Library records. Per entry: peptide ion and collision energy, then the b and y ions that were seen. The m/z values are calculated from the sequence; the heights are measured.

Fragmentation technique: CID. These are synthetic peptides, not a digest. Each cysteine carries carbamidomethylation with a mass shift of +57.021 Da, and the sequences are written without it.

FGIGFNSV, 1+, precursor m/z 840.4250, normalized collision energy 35
318.181 -> I=28 = b3
319.161 -> I=153 = y3
375.203 -> I=97 = b4
466.230 -> I=111 = y4
522.271 -> I=472 = b5
523.251 -> I=291 = y5
636.314 -> I=999 = b6
693.357 -> I=111 = y7
723.346 -> I=555 = b7

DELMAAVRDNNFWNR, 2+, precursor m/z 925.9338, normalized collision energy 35
289.162 -> I=11 = y2
358.161 -> I=56 = b3
475.241 -> I=34 = y3
489.201 -> I=11 = b4
560.238 -> I=22 = b5
561.265 -> I=22 = y8++
622.310 -> I=56 = y4
631.276 -> I=34 = b6
646.318 -> I=34 = y10++
681.837 -> I=34 = y11++
730.344 -> I=22 = b7
736.353 -> I=34 = y5
747.357 -> I=34 = y12++
781.856 -> I=11 = b13++
803.899 -> I=449 = y13++
850.395 -> I=640 = y6
868.420 -> I=999 = y14++
886.445 -> I=202 = b8
965.422 -> I=157 = y7
1001.472 -> I=550 = b9
1115.515 -> I=45 = b10
1229.558 -> I=67 = b11
1376.626 -> I=101 = b12
1562.706 -> I=67 = b13
1676.749 -> I=90 = b14

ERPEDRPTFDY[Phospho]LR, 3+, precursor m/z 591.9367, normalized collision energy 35
175.119 -> I=33 = y1
286.151 -> I=147 = b2
288.203 -> I=33 = y2
383.204 -> I=164 = b3
392.191 -> I=197 = b6++
397.168 -> I=16 = y5++
491.241 -> I=131 = b8++
496.218 -> I=66 = y7++
512.246 -> I=262 = b4
531.233 -> I=442 = y3
564.775 -> I=786 = b9++
574.268 -> I=901 = y8++
622.289 -> I=541 = b10++
627.273 -> I=246 = b5
631.782 -> I=524 = y9++
646.260 -> I=98 = y4
696.303 -> I=213 = y10++
743.804 -> I=147 = b11++
744.830 -> I=999 = y11++
783.374 -> I=16 = b6
793.328 -> I=180 = y5
800.346 -> I=197 = b12++
894.376 -> I=82 = y6
991.428 -> I=229 = y7

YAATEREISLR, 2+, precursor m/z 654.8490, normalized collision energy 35
235.108 -> I=260 = b2
288.203 -> I=90 = y2
306.145 -> I=70 = b3
375.235 -> I=270 = y3
387.235 -> I=989 = y6++
407.193 -> I=30 = b4
451.756 -> I=80 = y7++
467.735 -> I=20 = b8++
488.319 -> I=999 = y4
502.280 -> I=140 = y8++
511.251 -> I=30 = b9++
536.235 -> I=40 = b5
537.799 -> I=220 = y9++
573.317 -> I=150 = y10++
617.362 -> I=450 = y5
692.336 -> I=190 = b6
773.463 -> I=70 = y6
821.379 -> I=809 = b7
902.505 -> I=10 = y7
934.463 -> I=370 = b8
1003.553 -> I=150 = y8
1021.495 -> I=350 = b9
1074.590 -> I=30 = y9
1134.579 -> I=819 = b10